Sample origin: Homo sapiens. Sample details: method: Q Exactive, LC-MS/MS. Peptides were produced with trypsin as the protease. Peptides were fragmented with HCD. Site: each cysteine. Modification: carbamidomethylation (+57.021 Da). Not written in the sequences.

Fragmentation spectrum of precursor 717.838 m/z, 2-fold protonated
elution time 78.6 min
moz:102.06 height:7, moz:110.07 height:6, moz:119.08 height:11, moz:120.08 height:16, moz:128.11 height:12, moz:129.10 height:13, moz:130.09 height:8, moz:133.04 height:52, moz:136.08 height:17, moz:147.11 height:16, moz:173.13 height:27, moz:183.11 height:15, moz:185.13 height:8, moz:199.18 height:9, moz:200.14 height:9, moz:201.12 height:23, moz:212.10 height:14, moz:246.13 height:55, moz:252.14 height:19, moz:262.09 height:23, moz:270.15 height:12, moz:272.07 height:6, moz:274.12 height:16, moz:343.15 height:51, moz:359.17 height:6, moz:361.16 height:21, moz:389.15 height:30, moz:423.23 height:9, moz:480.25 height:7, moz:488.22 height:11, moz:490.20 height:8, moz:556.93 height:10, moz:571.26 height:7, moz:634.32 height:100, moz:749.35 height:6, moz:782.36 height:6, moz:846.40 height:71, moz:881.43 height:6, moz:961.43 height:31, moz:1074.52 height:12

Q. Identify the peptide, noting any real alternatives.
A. VTCIDPN[Deamidated]PNFEK
Posterior probability: 98%

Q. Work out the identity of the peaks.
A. immonium E at 102.06, immonium F at 120.08, y1-H2O at 129.10, y1-NH3 at 130.09, immonium C(cam) at 133.04, y1 at 147.11, a2 at 173.13, b2-H2O at 183.11, b2 at 201.12, int. PN at 212.10, int. CI-CO at 246.13, int. TC at 262.09, int. CI at 274.12, b3-H2O at 343.15, int. PNF at 359.17, b3 at 361.16, int. CID at 389.15, y3 at 423.23, int. PNFE at 488.22, int. TCID at 490.20, b5-H2O at 571.26, y5 at 634.32, y6 at 749.35, y7 at 846.40, y8 at 961.43, y9 at 1074.52

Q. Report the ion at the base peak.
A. At m/z 634.32: y5, corresponding to the last 5 residues (PNFEK), charge 1+.

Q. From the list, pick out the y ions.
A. y1, y3, y5, y6, y7, y8 and y9.

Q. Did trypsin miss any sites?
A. None were missed.